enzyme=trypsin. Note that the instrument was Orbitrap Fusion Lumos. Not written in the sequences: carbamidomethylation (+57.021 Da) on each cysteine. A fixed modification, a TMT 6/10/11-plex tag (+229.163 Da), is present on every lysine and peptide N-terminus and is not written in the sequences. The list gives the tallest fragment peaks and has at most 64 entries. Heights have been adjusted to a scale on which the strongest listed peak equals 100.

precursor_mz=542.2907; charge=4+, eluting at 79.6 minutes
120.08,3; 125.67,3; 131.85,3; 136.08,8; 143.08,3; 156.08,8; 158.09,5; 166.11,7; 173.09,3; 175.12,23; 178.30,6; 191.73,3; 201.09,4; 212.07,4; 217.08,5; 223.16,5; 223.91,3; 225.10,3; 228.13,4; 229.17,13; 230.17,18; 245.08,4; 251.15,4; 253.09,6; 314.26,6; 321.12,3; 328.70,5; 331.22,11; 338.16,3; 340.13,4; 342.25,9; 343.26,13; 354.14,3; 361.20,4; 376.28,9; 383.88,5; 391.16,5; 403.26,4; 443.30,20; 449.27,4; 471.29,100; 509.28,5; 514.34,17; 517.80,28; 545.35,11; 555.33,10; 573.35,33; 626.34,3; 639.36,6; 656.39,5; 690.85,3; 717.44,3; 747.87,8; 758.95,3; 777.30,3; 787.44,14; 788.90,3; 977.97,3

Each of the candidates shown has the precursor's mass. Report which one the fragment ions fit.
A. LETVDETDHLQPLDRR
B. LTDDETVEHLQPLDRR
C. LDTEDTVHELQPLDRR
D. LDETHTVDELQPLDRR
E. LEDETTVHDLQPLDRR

A, LETVDETDHLQPLDRR. Matching b and y ions: 12 for A, 8 for B, 7 for C, 7 for D and 8 for E.

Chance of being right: 99%
Peak labels: 158.09: y1-NH3, 166.11: y2^2, 175.12: y1, 230.17: tag ion, 328.70: y5^2, 331.22: y2, 343.26: b1, 354.14: internal TDH, 383.88: y9^3, 449.27: y7^2, 509.28: y8-NH3^2, 517.80: y8^2, 545.35: a3, 555.33: b3-H2O, 573.35: b3, 639.36: y5-NH3, 656.39: y5, 747.87: y12^2, 787.44: b5, 788.90: y13-NH3^2